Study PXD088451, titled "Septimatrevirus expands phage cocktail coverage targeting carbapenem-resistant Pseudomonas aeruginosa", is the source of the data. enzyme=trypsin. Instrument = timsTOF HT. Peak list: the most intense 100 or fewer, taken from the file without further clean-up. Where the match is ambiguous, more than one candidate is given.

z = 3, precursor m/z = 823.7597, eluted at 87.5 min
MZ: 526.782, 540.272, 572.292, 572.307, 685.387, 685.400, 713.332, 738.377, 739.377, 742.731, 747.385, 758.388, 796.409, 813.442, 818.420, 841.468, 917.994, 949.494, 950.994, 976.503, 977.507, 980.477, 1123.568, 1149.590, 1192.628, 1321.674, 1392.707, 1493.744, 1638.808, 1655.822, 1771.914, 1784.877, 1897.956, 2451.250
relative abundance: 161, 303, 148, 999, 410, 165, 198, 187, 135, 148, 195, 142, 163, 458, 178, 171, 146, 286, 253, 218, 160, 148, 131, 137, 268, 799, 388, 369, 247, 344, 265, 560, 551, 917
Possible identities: {"GLGHFWPANVIEATYQIPGEAAK": "fairly confident"}
Formula: C115H169N29O32 | Precursor mass error: +3.4 ppm | Cleavages seen: 10 of 22 | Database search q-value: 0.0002 | Observed mass: 2468.257 Da | Order not shown by the fragments: G1-W6, P7-N9, P18-K23
Interpreted peaks: 572.307 y6 | 1321.674 b12 | 1784.877 b16 | 1897.956 b17 | 813.442 y8 | 685.387 y7 | 1392.707 b13 | 1493.744 b14 | 540.272 b10++ | 949.494 b17++ | 1192.628 b11 | 1771.914 y17 | 1638.808 b15-H2O | 976.503 y9 | 747.385 b14++ | 738.377 b14-H2O++ | 796.409 y8-NH3 | 977.507 y9 isotope | 980.477 b9